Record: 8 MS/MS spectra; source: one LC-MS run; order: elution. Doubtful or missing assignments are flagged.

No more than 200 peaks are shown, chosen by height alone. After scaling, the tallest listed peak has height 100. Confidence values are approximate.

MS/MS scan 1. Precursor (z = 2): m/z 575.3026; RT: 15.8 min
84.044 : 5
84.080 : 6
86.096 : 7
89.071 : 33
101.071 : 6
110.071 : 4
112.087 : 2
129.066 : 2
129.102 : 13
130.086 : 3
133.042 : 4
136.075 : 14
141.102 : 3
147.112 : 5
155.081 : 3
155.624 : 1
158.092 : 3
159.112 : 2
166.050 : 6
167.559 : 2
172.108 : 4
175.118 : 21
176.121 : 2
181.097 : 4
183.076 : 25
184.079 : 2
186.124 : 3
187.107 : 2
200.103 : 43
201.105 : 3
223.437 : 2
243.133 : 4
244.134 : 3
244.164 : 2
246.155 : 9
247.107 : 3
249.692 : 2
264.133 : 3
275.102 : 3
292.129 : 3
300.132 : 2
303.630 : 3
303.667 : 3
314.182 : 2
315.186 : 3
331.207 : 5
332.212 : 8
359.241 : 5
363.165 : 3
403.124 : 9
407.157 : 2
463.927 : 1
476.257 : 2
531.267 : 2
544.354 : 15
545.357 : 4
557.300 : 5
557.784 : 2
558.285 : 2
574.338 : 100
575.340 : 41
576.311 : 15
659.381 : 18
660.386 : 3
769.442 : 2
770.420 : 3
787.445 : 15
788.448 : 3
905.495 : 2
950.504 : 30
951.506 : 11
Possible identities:
1. AQYQDK(cam)LAR, moderate
Precursor neutral mass: 1148.591 Da
Peaks accounted for:
- 84.04: immonium Q-NH3
- 86.10: immonium L/I
- 101.07: immonium Q
- 112.09: immonium R-NH3
- 136.08: immonium Y
- 158.09: y(1)-NH3
- 172.11: a(2)
- 175.12: y(1)
- 176.12: y(1) 13C
- 183.08: b(2)-NH3
- 184.08: b(2)-NH3 13C
- 200.10: b(2)
- 201.11: b(2) 13C
- 246.16: y(2)
- 264.13: internal QY-CO
- 292.13: internal QY
- 359.24: y(3)
- 363.17: b(3)
- 407.16: internal YQD
- 531.27: y(8)-NH3++
- 544.35: y(4)
- 545.36: y(4) 13C
- 659.38: y(5)
- 660.39: y(5) 13C
- 770.42: y(6)-NH3
- 787.45: y(6)
- 788.45: y(6) 13C
- 950.50: y(7)
- 951.51: y(7) 13C

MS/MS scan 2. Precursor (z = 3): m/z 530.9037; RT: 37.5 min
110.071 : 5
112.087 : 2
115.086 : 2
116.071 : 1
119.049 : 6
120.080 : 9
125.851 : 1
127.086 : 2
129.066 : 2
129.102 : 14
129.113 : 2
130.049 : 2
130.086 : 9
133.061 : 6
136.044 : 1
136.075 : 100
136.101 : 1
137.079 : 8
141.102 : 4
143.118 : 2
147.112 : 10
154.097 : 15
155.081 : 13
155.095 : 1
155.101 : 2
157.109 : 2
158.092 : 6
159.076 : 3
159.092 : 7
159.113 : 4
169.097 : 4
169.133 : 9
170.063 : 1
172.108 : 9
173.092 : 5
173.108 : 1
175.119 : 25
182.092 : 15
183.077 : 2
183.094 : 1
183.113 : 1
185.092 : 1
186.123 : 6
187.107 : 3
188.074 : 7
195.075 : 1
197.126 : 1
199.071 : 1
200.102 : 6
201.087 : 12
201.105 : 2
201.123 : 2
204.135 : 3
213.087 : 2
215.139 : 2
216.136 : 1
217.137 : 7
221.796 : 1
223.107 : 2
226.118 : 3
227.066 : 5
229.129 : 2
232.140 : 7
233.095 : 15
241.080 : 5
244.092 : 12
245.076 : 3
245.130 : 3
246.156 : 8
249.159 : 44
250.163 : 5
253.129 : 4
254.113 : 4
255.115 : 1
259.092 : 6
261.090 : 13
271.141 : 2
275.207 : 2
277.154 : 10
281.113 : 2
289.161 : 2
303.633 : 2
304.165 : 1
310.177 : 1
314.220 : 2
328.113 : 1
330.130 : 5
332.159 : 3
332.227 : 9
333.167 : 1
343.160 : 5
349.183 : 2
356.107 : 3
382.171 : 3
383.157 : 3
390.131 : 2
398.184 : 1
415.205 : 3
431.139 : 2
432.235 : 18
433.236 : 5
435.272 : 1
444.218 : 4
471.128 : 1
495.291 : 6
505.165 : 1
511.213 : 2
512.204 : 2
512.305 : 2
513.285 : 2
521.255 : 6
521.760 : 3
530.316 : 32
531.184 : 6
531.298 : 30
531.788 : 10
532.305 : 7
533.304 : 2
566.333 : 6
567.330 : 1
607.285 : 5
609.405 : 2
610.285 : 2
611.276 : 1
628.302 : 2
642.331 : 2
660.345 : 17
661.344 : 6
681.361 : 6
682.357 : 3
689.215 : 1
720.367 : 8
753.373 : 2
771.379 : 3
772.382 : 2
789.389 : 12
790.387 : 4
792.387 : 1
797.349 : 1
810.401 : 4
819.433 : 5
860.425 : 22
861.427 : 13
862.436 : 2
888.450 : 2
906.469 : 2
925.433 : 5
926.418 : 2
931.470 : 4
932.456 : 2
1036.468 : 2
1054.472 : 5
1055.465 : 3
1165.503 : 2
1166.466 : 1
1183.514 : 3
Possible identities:
1. YLMEEDEDAYK(cam)K, moderate
Precursor neutral mass: 1589.689 Da
Peaks accounted for:
- 129.10: y(1)-H2O
- 130.09: y(1)-NH3
- 136.08: immonium Y
- 137.08: immonium Y 13C
- 147.11: y(1)
- 249.16: a(2)
- 250.16: a(2) 13C
- 277.15: b(2)
- 314.22: y(2)-H2O
- 332.23: y(2)
- 390.13: internal MEE
- 431.14: internal DEDA
- 495.29: y(3)
- 505.17: internal MEED
- 566.33: y(4)
- 681.36: y(5)
- 792.39: y(6)-H2O
- 810.40: y(6)
- 925.43: y(7)
- 1036.47: y(8)-H2O
- 1054.47: y(8)
- 1165.50: y(9)-H2O
- 1166.47: y(9)-NH3
- 1183.51: y(9)

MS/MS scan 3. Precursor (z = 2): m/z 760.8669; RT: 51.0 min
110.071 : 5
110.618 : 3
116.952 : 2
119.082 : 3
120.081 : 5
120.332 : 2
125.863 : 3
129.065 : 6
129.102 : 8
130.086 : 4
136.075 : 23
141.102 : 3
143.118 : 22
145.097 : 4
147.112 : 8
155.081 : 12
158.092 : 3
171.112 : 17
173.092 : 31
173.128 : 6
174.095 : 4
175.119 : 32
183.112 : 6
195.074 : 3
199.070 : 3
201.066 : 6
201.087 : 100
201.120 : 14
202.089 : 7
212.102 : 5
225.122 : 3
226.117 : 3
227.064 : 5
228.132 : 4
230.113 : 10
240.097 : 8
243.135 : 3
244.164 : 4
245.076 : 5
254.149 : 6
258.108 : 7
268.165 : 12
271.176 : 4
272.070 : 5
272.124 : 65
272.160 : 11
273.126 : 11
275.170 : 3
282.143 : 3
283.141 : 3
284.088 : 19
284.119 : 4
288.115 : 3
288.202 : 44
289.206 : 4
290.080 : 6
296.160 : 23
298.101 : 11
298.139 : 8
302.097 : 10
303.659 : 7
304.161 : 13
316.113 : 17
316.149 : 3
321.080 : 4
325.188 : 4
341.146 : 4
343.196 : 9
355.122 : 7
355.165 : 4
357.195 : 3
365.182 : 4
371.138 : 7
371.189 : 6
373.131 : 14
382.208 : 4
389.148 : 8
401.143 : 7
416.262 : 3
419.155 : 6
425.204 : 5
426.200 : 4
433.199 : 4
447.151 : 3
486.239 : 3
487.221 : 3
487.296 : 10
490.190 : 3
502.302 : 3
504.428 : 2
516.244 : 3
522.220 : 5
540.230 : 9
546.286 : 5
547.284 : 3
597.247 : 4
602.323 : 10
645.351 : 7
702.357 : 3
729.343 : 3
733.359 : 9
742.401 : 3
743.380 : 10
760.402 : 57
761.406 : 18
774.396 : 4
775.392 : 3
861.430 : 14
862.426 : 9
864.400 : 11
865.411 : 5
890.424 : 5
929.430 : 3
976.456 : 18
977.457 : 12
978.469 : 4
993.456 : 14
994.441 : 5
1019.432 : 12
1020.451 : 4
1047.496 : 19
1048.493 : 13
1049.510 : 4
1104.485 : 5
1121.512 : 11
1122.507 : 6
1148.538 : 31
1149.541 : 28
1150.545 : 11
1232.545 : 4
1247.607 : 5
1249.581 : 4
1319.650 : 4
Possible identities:
1. VATQQEMMDAQLR, strong
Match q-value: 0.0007
Species: Homo sapiens
Precursor neutral mass: 1519.719 Da
Peaks accounted for:
- 143.12: a(2)
- 158.09: y(1)-NH3
- 171.11: b(2)
- 175.12: y(1)
- 244.16: a(3)
- 254.15: b(3)-H2O
- 271.18: y(2)-NH3
- 272.16: b(3)
- 288.20: y(2)
- 289.21: y(2) 13C
- 371.14: internal QEM-H2O
- 382.21: b(4)-H2O
- 389.15: internal QEM
- 416.26: y(3)
- 487.30: y(4)
- 602.32: y(5)
- 733.36: y(6)
- 864.40: y(7)
- 865.41: y(7) 13C
- 993.46: y(8)
- 1104.49: y(9)-NH3
- 1121.51: y(9)
- 1122.51: y(9) 13C
- 1232.55: y(10)-NH3
- 1249.58: y(10)

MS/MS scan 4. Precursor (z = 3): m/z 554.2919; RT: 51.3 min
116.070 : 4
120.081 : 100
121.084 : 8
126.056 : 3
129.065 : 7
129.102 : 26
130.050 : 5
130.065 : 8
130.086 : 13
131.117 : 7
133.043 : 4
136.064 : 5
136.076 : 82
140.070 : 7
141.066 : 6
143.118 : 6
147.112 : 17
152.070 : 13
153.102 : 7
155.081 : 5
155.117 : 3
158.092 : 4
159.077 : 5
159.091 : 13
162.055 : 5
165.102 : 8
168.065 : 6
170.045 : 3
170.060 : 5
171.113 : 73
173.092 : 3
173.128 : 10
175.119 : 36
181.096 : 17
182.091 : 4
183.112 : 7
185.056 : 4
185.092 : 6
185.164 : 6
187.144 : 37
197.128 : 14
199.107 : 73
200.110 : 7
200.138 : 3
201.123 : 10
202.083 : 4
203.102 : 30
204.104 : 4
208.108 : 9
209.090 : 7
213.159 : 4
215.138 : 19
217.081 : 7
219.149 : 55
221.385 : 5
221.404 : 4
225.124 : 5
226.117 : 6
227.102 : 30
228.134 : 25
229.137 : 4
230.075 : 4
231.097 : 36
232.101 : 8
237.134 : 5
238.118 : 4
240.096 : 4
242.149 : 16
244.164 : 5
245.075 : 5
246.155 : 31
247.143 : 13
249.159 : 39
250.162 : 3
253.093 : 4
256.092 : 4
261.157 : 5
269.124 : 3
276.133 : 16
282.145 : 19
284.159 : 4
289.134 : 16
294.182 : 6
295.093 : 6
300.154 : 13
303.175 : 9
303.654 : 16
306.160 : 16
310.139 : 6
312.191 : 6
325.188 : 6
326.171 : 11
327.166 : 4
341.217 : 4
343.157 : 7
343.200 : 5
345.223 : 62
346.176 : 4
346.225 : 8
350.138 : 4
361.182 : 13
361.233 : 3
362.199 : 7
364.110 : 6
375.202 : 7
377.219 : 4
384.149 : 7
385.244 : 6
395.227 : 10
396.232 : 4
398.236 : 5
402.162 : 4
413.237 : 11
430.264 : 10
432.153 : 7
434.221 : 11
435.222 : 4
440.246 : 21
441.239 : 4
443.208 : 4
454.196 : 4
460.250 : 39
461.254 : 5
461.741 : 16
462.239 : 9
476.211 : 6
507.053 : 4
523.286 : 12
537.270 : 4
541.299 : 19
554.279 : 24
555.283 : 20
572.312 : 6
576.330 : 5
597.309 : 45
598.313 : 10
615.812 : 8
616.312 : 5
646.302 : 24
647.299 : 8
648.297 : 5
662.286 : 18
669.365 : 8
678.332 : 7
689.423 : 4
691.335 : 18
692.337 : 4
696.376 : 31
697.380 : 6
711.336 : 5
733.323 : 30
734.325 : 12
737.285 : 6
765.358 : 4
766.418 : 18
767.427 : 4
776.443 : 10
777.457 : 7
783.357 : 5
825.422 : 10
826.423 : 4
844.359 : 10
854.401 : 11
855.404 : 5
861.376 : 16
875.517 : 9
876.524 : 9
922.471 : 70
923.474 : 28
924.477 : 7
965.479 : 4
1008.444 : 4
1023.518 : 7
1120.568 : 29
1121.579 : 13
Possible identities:
1. TPTLQPTPEVHN(deam)GLR, very strong
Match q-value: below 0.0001
Precursor neutral mass: 1659.854 Da
Peaks accounted for:
- 158.09: y(1)-NH3
- 171.11: a(2)
- 175.12: y(1)
- 181.10: b(2)-H2O
- 199.11: b(2)
- 200.11: b(2) 13C
- 282.15: b(3)-H2O
- 294.18: internal PTL-H2O
- 300.15: b(3)
- 312.19: internal PTL
- 326.17: internal PEV
- 327.17: internal QPT
- 345.22: y(3)
- 346.23: y(3) 13C
- 385.24: a(4)
- 395.23: b(4)-H2O
- 396.23: b(4)-H2O 13C
- 413.24: b(4)
- 440.25: internal PTLQ
- 460.25: y(4)
- 461.25: y(4) 13C
- 461.74: y(8)++
- 462.24: y(8)++ 13C
- 523.29: b(5)-H2O
- 541.30: b(5)
- 597.31: y(5)
- 598.31: y(5) 13C
- 615.81: y(11)-H2O++
- 616.31: y(11)-H2O++ 13C
- 678.33: b(13)-H2O++
- 696.38: y(6)
- 697.38: y(6) 13C
- 825.42: y(7)
- 826.42: y(7) 13C
- 922.47: y(8)
- 923.47: y(8) 13C
- 924.48: y(8) 13C2
- 1023.52: y(9)
- 1120.57: y(10)
- 1121.58: y(10) 13C

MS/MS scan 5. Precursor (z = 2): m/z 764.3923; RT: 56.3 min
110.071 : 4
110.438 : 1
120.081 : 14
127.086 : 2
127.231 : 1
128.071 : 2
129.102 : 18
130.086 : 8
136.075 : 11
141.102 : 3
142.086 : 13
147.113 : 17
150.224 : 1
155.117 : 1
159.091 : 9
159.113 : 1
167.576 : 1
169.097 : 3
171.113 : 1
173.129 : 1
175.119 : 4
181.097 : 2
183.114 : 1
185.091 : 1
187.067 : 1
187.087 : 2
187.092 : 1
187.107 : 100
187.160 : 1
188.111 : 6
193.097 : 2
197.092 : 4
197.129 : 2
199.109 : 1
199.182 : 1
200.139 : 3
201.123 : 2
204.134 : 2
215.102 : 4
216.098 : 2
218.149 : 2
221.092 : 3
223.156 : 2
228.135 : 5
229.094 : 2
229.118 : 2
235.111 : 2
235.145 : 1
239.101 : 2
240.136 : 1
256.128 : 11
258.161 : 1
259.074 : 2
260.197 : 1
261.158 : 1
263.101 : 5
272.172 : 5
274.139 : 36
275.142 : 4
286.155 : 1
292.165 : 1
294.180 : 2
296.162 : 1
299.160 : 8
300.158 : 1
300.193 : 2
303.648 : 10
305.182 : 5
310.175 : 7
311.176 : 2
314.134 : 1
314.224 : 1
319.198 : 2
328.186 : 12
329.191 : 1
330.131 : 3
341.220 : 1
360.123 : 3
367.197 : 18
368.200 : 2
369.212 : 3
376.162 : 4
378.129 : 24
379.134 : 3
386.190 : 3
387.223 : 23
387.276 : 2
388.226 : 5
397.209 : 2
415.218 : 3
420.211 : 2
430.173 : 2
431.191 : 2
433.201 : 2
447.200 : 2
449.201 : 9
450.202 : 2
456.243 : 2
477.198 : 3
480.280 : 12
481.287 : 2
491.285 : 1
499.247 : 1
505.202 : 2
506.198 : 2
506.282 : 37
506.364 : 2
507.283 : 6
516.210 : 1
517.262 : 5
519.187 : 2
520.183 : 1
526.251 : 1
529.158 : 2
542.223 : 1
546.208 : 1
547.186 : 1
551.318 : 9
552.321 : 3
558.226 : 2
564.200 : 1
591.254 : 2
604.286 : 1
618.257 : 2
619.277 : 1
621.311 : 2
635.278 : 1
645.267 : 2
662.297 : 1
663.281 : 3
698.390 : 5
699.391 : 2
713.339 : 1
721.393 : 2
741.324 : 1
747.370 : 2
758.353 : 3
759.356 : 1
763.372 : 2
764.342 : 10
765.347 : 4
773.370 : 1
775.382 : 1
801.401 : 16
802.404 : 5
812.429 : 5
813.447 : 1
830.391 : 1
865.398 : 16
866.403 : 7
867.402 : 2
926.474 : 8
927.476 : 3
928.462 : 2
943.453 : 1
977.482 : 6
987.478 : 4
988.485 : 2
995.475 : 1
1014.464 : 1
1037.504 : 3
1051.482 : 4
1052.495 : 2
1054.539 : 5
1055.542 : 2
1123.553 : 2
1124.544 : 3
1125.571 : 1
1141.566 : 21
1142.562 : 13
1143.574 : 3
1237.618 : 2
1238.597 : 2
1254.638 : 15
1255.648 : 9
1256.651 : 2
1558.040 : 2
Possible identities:
1. SK(cm)LSQNNFALGYK, moderate
Precursor neutral mass: 1526.770 Da
Peaks accounted for:
- 120.08: immonium F
- 129.10: y(1)-H2O
- 130.09: y(1)-NH3
- 136.08: immonium Y
- 147.11: y(1)
- 256.13: b(2)-H2O
- 274.14: b(2)
- 275.14: b(2) 13C
- 292.17: y(2)-H2O
- 310.18: y(2)
- 311.18: y(2) 13C
- 367.20: y(3)
- 368.20: y(3) 13C
- 369.21: b(3)-H2O
- 376.16: internal NNF
- 387.22: b(3)
- 388.23: b(3) 13C
- 447.20: internal NNFA
- 456.24: b(4)-H2O
- 480.28: y(4)
- 481.29: y(4) 13C
- 551.32: y(5)
- 552.32: y(5) 13C
- 698.39: y(6)
- 699.39: y(6) 13C
- 802.40: a(7)
- 812.43: y(7)
- 830.39: b(7)
- 926.47: y(8)
- 927.48: y(8) 13C
- 1037.50: y(9)-NH3
- 1054.54: y(9)
- 1055.54: y(9) 13C
- 1123.55: y(10)-H2O
- 1124.54: y(10)-NH3
- 1141.57: y(10)
- 1142.56: y(10) 13C
- 1143.57: y(10) 13C2
- 1237.62: y(11)-NH3
- 1254.64: y(11)
- 1255.65: y(11) 13C
- 1256.65: y(11) 13C2

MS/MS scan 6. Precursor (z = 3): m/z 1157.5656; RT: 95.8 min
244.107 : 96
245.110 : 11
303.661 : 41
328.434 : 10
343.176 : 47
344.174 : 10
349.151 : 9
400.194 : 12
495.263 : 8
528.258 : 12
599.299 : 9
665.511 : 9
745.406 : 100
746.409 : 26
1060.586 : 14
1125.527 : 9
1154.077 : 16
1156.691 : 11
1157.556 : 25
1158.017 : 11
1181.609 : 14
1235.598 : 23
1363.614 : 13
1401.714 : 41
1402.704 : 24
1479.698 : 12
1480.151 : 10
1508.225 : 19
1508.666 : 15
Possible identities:
1. GWVLGPNNYYSFASQQ(deam)QKPEDTTIPSTELAK, very weak
2. GWVLGPNNYYSFASQ(deam)QQKPEDTTIPSTELAK, very weak
3. GWVLGPNNYYSFASQQQ(deam)KPEDTTIPSTELAK, very weak
Species: Homo sapiens
Precursor neutral mass: 3469.675 Da
Peaks accounted for under the best match:
- 244.11: b(2)
- 245.11: b(2) 13C
- 343.18: b(3)
- 599.30: internal PSTELA
- 745.41: y(7)
- 746.41: y(7) 13C
- 1060.59: y(10)
- 1154.08: y(21)++
- 1157.56: prec+++
- 1235.60: y(22)++
- 1401.71: y(13)
- 1479.70: y(26)++

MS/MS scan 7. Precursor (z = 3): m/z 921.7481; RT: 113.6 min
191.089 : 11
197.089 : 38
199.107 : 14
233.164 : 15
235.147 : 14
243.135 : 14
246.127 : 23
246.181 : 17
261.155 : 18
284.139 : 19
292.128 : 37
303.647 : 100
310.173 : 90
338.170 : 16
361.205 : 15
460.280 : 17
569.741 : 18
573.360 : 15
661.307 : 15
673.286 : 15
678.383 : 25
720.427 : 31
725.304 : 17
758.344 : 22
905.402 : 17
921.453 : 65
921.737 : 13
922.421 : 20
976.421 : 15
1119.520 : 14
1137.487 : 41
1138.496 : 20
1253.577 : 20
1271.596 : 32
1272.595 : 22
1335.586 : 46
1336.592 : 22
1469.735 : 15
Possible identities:
1. C(cam)LEAGINFMVYQPTPWEAASDSM(ox)K isolated at M+2, strong
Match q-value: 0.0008
Species: Homo sapiens
Precursor neutral mass: 2762.222 Da (M+2 peak)
Peaks accounted for:
- 246.13: a(2)
- 292.13: y(5)++
- 661.31: y(7)-CH4SO
- 725.30: y(7)
- 758.34: b(7)
- 905.40: b(8)
- 1137.49: y(10)
- 1138.50: y(10) 13C
- 1335.59: y(12)
- 1336.59: y(12) 13C

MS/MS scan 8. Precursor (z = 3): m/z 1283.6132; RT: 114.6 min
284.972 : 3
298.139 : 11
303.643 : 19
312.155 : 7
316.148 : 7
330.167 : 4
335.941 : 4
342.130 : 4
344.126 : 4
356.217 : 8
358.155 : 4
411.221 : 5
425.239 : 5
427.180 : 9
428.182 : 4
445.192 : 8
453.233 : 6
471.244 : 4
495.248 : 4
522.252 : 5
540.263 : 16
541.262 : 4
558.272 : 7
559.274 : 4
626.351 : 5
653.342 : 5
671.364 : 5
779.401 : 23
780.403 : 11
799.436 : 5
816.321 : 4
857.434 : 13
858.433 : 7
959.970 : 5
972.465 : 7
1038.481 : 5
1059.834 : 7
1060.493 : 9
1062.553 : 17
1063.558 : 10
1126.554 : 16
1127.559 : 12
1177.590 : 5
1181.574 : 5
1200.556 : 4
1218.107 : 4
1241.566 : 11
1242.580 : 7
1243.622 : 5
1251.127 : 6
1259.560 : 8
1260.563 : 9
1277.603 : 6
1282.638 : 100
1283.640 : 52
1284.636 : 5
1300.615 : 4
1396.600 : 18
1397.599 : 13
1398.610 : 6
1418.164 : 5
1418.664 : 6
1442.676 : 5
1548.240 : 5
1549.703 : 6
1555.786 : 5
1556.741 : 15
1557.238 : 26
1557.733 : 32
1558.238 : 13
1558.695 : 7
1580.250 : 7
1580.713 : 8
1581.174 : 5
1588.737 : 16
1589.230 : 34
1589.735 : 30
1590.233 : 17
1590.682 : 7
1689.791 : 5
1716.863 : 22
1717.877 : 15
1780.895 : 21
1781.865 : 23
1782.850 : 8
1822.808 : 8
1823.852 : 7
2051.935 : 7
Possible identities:
1. ELLDSLPMDAYTHGC(cam)ILHPELTVDSM(ox)IPAYATTR isolated at M+2, weak
Precursor neutral mass: 3847.818 Da (M+2 peak)
Peaks accounted for:
- 298.14: internal LDS-H2O
- 316.15: internal LDS
- 344.13: internal PMD
- 356.22: b(3)
- 453.23: b(4)-H2O
- 471.24: b(4)
- 540.26: b(5)-H2O
- 541.26: b(5)-H2O 13C
- 558.27: b(5)
- 559.27: b(5) 13C
- 653.34: b(6)-H2O
- 671.36: b(6)
- 779.40: y(7)
- 780.40: y(7) 13C
- 1062.55: y(10)-CH4SO
- 1063.56: y(10)-CH4SO 13C
- 1126.55: y(10)
- 1127.56: y(10) 13C
- 1177.59: y(11)-CH4SO
- 1241.57: y(11)
- 1242.58: y(11) 13C
- 1556.74: y(28)-CH4SO++
- 1557.24: y(28)-CH4SO++ 13C
- 1557.73: y(28)-CH4SO++ 13C2
- 1558.24: y(28)-CH4SO++ 13C3
- 1580.25: y(28)-NH3++
- 1588.74: y(28)++
- 1589.23: y(28)++ 13C
- 1589.74: y(28)++ 13C2
- 1590.23: y(28)++ 13C3
- 1780.90: y(16)

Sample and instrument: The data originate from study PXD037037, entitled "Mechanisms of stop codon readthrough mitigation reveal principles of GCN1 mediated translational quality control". The study's record names Caenorhabditis elegans and Homo sapiens. The peptides result from digestion with trypsin. Which instrument and fragmentation? Q Exactive HF and HCD.